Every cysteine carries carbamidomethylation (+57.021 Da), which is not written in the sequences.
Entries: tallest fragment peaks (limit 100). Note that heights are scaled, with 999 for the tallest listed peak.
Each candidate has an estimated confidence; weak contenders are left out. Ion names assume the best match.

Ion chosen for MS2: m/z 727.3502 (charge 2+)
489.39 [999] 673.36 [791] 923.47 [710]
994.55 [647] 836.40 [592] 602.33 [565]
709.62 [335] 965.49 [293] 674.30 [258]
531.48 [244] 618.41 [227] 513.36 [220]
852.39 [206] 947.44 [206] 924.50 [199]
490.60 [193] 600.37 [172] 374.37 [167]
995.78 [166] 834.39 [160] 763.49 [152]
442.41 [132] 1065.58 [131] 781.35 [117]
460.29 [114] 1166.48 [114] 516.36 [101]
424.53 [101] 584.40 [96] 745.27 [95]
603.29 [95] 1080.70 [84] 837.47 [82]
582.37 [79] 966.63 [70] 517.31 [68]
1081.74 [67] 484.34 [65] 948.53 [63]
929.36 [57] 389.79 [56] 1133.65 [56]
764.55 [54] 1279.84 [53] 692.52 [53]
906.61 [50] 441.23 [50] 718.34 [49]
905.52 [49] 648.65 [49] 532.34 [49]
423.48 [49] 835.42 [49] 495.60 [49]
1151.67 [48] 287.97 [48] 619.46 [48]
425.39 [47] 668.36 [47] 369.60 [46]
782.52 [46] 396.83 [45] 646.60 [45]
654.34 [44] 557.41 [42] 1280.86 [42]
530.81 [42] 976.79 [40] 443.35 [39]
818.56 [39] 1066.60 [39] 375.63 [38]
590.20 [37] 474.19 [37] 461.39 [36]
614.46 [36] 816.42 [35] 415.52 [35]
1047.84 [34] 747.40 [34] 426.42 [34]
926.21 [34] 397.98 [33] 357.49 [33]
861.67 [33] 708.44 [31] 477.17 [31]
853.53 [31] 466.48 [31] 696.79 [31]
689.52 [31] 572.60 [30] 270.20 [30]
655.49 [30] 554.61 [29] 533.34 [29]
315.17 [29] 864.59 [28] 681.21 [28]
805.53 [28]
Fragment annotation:
- y3, 374.37
- y4, 489.39
- y5, 602.33
- y6, 673.36
- y7, 836.40
- y8, 923.47
- y9, 994.55
- y10, 1065.58
- y11, 1166.48
- b5, 460.29
- b7, 618.41
- b8, 781.35
- b9, 852.39
- b10, 965.49
- b12, 1151.67
- y5-H2O, 584.40
- y8-H2O, 905.52
- b3-H2O, 270.20
- b6-H2O, 513.36
- b7-H2O, 600.37
- b9-H2O, 834.39
- b10-H2O, 947.44
- b5 isotope, 461.39
- y5 isotope, 603.29
- b7 isotope, 619.46
- y6 isotope, 674.30
- b8 isotope, 782.52
- b9-H2O isotope, 835.42
- y7 isotope, 837.47
- b9 isotope, 853.53
- y8 isotope, 924.50
- b10-H2O isotope, 948.53
- b10 isotope, 966.63
- y10 isotope, 1066.60
Proposed peptide: SAETAASYALDAQR
Reliability: 0.99
Modifications: none
Molecular formula: C60H96N18O24
Calculated mass: 1452.6845 Da
Precursor mass error: +0.9 ppm
Explained intensity: 66%
Bonds covered: 10 of 13
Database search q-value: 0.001
Protein: Secreted protein (SLIV_05455, A0ABN4DNC0)
Organism: Streptomyces lividans
Observed mass: 1452.686 Da
Order taken from the database: S1-E3, Q13-R14

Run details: Sample: Streptomyces lividans TK24. Sample conditions: strain: TK24; material: culture supernatant (secretome); medium: minimal medium; time: late-log exponential phase; method: in-solution digestion. For digestion, trypsin was used. Ions fragmented via CID. The fragment scans are low resolution (about ±0.5 m/z).